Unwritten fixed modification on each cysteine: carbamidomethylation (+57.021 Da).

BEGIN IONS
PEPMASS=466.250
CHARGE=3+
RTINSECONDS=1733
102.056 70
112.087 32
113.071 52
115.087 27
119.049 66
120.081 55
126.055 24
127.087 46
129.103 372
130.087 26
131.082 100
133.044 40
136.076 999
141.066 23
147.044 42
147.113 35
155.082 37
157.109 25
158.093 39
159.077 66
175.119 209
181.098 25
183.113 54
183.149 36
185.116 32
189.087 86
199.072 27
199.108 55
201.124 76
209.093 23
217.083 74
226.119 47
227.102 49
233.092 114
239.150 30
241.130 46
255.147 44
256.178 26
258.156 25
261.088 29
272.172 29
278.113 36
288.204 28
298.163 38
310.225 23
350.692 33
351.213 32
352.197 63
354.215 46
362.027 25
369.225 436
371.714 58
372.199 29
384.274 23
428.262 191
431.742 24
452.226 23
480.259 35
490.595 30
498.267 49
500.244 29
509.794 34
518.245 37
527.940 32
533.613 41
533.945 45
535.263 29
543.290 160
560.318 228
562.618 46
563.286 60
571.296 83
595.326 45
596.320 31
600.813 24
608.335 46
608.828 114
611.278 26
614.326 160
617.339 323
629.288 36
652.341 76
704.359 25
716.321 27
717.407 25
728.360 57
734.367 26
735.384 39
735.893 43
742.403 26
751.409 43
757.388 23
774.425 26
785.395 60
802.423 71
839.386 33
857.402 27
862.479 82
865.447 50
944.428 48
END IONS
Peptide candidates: {"YNTRPLGPEPPR": "99%"}
Modifications: none | Cleavages seen: 10 of 11 | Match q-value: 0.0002 | Stretches of unproven order: P5-L6
Ions assigned: immonium E = 102.056; immonium R-NH3 = 112.087; internal GP-CO = 127.087; immonium Y = 136.076; internal GP = 155.082; y1-H2O = 157.109; y1-NH3 = 158.093; y1 = 175.119; y3++ = 185.116; internal PE-CO = 199.108; internal PE-H2O = 209.093; internal PE = 227.102; y2-NH3 = 255.147; internal TR = 258.156; b2-NH3 = 261.088; y2 = 272.172; b2 = 278.113; y5++ = 298.163; y3-H2O = 351.213; y3-NH3 = 352.197; y3 = 369.225; internal NTR = 372.199; y8++ = 431.742; y4-H2O = 480.259; y4 = 498.267; y9++ = 509.794; b4 = 535.263; y10++ = 560.318; b10++ = 563.286; y5 = 595.326; y11-H2O++ = 608.335; y11-NH3++ = 608.828; y11++ = 617.339; y6 = 652.341; a7 = 774.425; b7-NH3 = 785.395; b7 = 802.423; y8 = 862.479

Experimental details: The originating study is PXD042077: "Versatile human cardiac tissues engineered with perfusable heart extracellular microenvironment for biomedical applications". The sample was prepared from Sus scrofa domesticus. Decellularized porcine heart extracellular matrix (HEM) hydrogel, used as a scaffold for engineered human cardiac tissues, was profiled by bottom-up proteomics. The design tests reproducibility across production batches from one donor (A#1–A#3) and across different donor hearts (A, B, C). The sample: material: decellularized heart extracellular matrix hydrogel. Digest: trypsin. Data were collected with HCD fragmentation on Q Exactive HF.